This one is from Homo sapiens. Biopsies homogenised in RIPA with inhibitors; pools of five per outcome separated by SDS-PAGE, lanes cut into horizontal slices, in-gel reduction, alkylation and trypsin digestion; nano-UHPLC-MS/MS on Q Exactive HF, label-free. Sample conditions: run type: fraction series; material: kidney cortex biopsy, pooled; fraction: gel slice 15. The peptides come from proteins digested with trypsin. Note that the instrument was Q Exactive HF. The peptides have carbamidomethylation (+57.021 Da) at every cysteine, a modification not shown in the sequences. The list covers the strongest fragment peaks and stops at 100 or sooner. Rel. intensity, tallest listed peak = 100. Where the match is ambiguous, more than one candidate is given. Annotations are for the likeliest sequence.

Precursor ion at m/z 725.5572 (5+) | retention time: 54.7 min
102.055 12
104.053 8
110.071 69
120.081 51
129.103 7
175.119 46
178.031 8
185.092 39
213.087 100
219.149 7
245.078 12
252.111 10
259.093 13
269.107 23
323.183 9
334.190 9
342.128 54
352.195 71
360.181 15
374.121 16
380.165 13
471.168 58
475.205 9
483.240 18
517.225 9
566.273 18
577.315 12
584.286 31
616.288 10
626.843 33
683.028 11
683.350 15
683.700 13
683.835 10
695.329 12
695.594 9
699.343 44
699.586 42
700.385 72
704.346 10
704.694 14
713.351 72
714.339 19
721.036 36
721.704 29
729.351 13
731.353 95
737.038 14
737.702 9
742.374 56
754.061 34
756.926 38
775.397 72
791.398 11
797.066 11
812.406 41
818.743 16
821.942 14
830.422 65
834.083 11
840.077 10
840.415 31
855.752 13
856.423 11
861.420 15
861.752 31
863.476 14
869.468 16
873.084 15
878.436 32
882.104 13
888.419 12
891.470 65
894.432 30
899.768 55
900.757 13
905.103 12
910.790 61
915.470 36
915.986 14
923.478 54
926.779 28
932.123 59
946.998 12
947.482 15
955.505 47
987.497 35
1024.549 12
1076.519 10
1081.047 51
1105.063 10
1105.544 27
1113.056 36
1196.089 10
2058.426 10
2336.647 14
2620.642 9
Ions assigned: y1 +R 175.119, y7 869.468, y9^2 +QR 577.315, y10^2 +V 626.843, y11^2 +F 700.385, y12^2 +L 756.926, y15^2 +GM(+15.99)E 923.478, y16^2 +Q 987.497, y19^2 +GGH 1113.056, y19^3 742.374, y20^3 +V 775.397, y22^3 +EE 861.420, y23^3 +D 899.768, y24^3 +P 932.123, b3 +TIH 352.195, b4 +M 483.240, b5 +T 584.286, b6 +F 731.353, b7 +V 830.422, y16-CH4SO^2 955.505, b3-H2O 334.190, b5-H2O 566.273, b6-H2O 713.351, b7-H2O 812.406, PD-CO internal 185.092, PD internal 213.087, DE internal 245.078, GGH internal 252.111, EE internal 259.093, HM internal 269.107, PDE internal 342.128, DEE internal 374.121, MTF internal 380.165, HMTF internal 517.225, imm(E) 102.055, imm(M) 104.053, imm(H) 110.071, imm(F) 120.081, y22^3 iso1 861.752
Sequences that fit:
  TIHMTFVPDEEVGGHQGM(+15.99)ELFVQRPEFHALR	99%
Modifications: oxidation on M18; Formula: C161H243N45O47S2; Calculated monoisotopic mass: 3622.7449 Da; Intensity explained: 58%; Bond coverage: 17 of 30; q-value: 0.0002